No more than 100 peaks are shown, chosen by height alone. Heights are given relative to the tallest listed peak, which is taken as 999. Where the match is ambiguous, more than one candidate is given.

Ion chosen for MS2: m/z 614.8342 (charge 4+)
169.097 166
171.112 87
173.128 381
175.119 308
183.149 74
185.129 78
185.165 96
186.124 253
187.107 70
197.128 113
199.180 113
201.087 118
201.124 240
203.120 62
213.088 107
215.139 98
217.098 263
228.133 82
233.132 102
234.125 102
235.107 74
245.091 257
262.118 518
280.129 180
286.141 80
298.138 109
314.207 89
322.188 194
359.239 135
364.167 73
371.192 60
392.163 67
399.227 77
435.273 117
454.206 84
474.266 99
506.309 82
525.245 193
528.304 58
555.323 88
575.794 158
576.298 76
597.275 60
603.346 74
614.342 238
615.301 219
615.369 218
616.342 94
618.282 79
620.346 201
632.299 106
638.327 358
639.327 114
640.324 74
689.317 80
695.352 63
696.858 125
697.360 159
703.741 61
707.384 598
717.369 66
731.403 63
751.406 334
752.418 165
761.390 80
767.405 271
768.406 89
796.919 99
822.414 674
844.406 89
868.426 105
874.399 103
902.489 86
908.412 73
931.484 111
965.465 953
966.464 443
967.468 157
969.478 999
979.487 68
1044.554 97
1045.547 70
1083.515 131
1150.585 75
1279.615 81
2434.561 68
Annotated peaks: 175.119 -> y1; 359.239 -> y3; 474.266 -> y4; 868.426 -> y8; 965.465 -> y9; 1150.585 -> y10; 575.794 -> y10 2+; 1279.615 -> y11; 696.858 -> y12 2+; 796.919 -> y14 2+; 454.206 -> b4; 525.245 -> b5; 638.327 -> b6; 751.406 -> b7; 314.207 -> int. LIS; 322.188 -> int. HAL; 435.273 -> int. HALL; 576.298 -> y10 2+ 13C; 639.327 -> b6 13C; 697.360 -> y12 2+ 13C; 966.464 -> y9 13C; 967.468 -> y9 13C2
Interpretation: STQHALLISLIEK(cam)PSSGYDLAR
Posterior probability: 90%
Close rivals: none in contention
Chemical formula: C108H178N30O35; Monoisotopic mass: 2455.3071 Da; Mass error: +0.2 ppm; Intensity explained: 31%; Backbone bonds with an ion: 13 of 21; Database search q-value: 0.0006; Source protein: Transcriptional regulator, PadR-like family (Rmet_3673, Q1LH31); Precursor neutral mass: 2455.308 Da; Stretches of unproven order: S1-H4, S9-L10, S15-Y18, L20-A21

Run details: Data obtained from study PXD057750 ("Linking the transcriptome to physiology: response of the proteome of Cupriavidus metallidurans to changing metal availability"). The sample originates from Cupriavidus metallidurans CH34. Sample details: medium: Tris-buffered mineral salt medium with sodium gluconate. Peptides were generated by digestion with trypsin. These are HCD spectra acquired on Orbitrap Exploris 480.